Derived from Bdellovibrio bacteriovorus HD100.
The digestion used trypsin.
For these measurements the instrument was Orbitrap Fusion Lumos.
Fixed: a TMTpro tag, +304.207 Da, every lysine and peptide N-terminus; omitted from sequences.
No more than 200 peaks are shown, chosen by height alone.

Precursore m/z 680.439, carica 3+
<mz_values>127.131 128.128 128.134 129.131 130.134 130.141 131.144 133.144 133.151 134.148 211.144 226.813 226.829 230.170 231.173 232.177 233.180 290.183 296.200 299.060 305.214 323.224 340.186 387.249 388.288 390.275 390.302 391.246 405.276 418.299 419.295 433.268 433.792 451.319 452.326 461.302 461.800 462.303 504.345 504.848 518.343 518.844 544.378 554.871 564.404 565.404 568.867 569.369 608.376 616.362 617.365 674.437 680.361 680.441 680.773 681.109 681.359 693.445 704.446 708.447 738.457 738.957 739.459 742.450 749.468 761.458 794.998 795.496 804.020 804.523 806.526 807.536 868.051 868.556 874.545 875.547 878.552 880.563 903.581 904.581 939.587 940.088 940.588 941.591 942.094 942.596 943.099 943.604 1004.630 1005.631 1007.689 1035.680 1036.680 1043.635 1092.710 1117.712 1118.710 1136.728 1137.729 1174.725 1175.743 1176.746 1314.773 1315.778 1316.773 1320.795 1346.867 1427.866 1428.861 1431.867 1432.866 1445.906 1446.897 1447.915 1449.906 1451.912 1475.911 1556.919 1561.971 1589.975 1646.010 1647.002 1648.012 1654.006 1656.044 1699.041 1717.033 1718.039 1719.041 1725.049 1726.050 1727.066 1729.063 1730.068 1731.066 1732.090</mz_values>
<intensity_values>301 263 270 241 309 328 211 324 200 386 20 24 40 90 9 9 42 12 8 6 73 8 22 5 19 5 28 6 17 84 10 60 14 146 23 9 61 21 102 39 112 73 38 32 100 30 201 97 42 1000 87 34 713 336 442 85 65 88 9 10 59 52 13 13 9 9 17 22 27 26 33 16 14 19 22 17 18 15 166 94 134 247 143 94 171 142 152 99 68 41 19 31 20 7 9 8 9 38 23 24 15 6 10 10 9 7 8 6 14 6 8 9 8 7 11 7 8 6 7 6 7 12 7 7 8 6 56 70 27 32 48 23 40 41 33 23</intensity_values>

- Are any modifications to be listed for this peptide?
  No modifications to list.

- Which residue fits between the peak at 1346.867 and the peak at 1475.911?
  That is a gap of 129.044, so it matches glutamate (E) (residue mass 129.043).

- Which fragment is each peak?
  451.32 [y1]; 564.40 [y2]; 693.45 [y3]; 806.53 [y4]; 903.58 [y5]; 1004.63 [y6]; 1117.71 [y7]; 1174.73 [y8]; 804.02 [y9^2]; 433.27 [b1]; 461.80 [b3^2]; 1035.68 [b4]; 518.34 [b4^2]; 1136.73 [b5]; 568.87 [b5^2]; 1346.87 [b7]; 1475.91 [b8]; 738.46 [b8^2]; 795.00 [b9^2]; 1118.71 [b5-H2O]; 405.28 [a1]; 1007.69 [a4]; 1447.92 [a8]; 674.44 [precursor-H2O^3]; 680.44 [precursor^3]; 340.19 [internal PLE]; 305.21 [cleaved tag]; 127.13 [tag reporter]; 128.13 [tag reporter]; 128.13 [tag reporter]; 129.13 [tag reporter]; 130.13 [tag reporter]; 130.14 [tag reporter]; 131.14 [tag reporter]; 133.14 [tag reporter]; 133.15 [tag reporter]; 134.15 [tag reporter]; 452.33 [y1 M+1]; 462.30 [b3^2 M+1]; 518.84 [b4^2 M+1]; 565.40 [y2 M+1]; 569.37 [b5^2 M+1]; 680.77 [precursor^3 M+1]; 681.11 [precursor^3 M+2]; 738.96 [b8^2 M+1]; 739.46 [b8^2 M+2]; 795.50 [b9^2 M+1]; 804.52 [y9^2 M+1]; 807.54 [y4 M+1]; 904.58 [y5 M+1]; 1005.63 [y6 M+1]; 1036.68 [b4 M+1]; 1137.73 [b5 M+1]

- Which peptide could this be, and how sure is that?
  QKGITPLELK, 0.99

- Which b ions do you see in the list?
  b1, b3, b4, b5, b7, b8 and b9.

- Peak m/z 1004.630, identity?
  You are looking at y6 at m/z 1004.630, which corresponds to the last 6 residues (TPLELK), charge 1+.